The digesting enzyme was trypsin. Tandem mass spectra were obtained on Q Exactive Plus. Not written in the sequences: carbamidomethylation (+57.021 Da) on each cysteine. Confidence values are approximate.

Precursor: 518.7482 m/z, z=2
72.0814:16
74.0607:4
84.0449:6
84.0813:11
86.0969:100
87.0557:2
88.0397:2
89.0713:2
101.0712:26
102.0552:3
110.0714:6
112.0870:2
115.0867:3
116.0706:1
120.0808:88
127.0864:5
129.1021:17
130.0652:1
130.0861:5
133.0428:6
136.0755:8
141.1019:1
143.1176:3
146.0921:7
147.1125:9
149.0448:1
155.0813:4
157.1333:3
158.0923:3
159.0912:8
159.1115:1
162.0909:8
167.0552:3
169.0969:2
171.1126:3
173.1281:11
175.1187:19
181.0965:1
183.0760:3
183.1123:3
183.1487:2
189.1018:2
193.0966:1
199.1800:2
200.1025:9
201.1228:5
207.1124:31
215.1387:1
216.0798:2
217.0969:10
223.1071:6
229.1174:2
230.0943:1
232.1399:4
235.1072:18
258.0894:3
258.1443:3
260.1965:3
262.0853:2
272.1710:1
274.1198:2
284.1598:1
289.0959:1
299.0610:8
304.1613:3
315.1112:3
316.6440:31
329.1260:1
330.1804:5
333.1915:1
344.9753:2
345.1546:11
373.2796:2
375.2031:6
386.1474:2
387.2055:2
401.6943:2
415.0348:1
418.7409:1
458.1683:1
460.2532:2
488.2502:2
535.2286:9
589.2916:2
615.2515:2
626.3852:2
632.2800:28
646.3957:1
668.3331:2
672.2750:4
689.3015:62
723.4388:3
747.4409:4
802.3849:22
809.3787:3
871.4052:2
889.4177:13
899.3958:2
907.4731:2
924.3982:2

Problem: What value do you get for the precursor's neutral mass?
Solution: The neutral mass is 1035.482 Da, from (m/z − 1.00728) × 2.

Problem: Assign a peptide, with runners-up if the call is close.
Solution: FSLGPCAER [high, 99%]

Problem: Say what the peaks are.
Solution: immonium E-H2O (84.0449); immonium L/I (86.0969); immonium E (102.0552); immonium R-NH3 (112.0870); immonium F (120.0808); int(GP-CO) (127.0864); immonium C(cam) (133.0428); int(LG-CO) (143.1176); int(GP) (155.0813); y1-NH3 (158.0923); int(LG) (171.1126); int(SL-CO) (173.1281); y1 (175.1187); int(SL-H2O) (183.1123); int(SL) (201.1228); a2 (207.1124); b2-H2O (217.0969); int(PC-CO) (230.0943); b2 (235.1072); int(PC) (258.0894); int(SLG) (258.1443); y2 (304.1613); int(GPC) (315.1112); y5^2+ (316.6440); int(PCA) (329.1260); b3-H2O (330.1804); y6^2+ (345.1546); int(GPCA) (386.1474); b4-H2O (387.2055); y7^2+ (401.6943); int(PCAE) (458.1683); y4 (535.2286); y5-NH3 (615.2515); y5 (632.2800); y6-NH3 (672.2750); y6 (689.3015); y7 (802.3849); y8-H2O (871.4052); y8 (889.4177)